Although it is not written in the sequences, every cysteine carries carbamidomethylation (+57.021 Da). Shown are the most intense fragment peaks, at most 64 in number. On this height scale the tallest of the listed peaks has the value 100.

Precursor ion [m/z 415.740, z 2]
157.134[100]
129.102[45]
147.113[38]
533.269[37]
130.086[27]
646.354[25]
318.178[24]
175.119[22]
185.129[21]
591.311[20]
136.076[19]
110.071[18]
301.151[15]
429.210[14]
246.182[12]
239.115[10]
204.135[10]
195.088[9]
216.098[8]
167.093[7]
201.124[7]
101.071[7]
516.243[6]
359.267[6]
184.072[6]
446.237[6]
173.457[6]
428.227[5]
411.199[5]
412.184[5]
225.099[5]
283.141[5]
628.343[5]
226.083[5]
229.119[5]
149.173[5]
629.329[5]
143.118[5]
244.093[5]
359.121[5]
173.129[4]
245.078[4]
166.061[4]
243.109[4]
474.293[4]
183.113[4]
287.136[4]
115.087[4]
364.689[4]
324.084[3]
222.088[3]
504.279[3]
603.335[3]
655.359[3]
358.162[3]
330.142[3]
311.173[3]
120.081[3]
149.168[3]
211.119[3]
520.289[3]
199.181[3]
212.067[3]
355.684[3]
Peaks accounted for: y1 +K at 147.113, y2 +G at 204.135, y3 +N at 318.178, y4 +Q at 446.237, y5 +S at 533.269, y6 +L at 646.354, b2 +AI at 185.129, y1-H2O at 129.102, y1-NH3 at 130.086, y3-NH3 at 301.151, y4-H2O at 428.227, y4-NH3 at 429.210, y5-NH3 at 516.243, y6-H2O at 628.343, y6-NH3 at 629.329, a2 at 157.134, int LS-CO at 173.129, int LS-H2O at 183.113, int LS at 201.124, int SQ at 216.098, int QN at 243.109, int SQN at 330.142, Imm-Q at 101.071
Possible sequences:
1) AILSQNGK | 99%
Mods: none | Molecular formula: C35H63N11O12 | Explained intensity: 62% | Cleavages seen: 6 of 7 | Precursor neutral mass: 829.465 Da | Order not shown by the fragments: A1-I2

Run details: This sample is of Fusobacterium nucleatum subsp. nucleatum ATCC 23726 origin. Experimental condition: strain: ATCC 23726; material: cells; genome: NZ_CP028109.1. Digestion protease: trypsin. Instrument: Orbitrap Fusion, HCD.